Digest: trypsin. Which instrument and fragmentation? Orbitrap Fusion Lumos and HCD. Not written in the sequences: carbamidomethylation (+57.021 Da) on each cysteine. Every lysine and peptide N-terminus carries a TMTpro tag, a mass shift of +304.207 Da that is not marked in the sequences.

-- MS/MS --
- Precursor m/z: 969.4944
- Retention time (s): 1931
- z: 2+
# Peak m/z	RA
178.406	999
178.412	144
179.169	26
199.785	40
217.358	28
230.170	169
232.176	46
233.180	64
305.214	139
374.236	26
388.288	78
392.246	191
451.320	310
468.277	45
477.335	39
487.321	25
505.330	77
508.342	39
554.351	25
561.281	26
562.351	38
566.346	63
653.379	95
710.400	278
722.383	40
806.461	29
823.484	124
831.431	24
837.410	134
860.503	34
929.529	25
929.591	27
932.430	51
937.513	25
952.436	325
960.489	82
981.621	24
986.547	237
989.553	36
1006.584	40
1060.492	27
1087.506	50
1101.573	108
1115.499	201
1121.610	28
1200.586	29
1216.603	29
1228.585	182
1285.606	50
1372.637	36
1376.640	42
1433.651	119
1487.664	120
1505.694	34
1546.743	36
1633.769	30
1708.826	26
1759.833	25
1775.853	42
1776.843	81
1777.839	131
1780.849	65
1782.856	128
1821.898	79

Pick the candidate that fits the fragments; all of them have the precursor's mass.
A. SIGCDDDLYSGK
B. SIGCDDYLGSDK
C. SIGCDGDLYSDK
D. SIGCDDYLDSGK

B fits best. The b and y ions that match come to 15 for A, 22 for B, 17 for C and 19 for D.

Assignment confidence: 0.99
Fragment matches: intact tag 305.214; b(1) 392.246; y(1) 451.320; a(2) 477.335; b(2)-H2O 487.321; b(2) 505.330; b(3) 562.351; y(2) 566.346; y(3) 653.379; y(4) 710.400; b(4) 722.383; y(5)-NH3 806.461; y(5) 823.484; b(5) 837.410; b(6) 952.436; parent-H2O 2+ 960.489; y(6) 986.547; a(7) 1087.506; y(7) 1101.573; b(7) 1115.499; a(8) 1200.586; y(8) 1216.603; b(8) 1228.585; b(9) 1285.606; b(10) 1372.637; y(9) 1376.640; y(10) 1433.651; b(11) 1487.664; y(11) 1546.743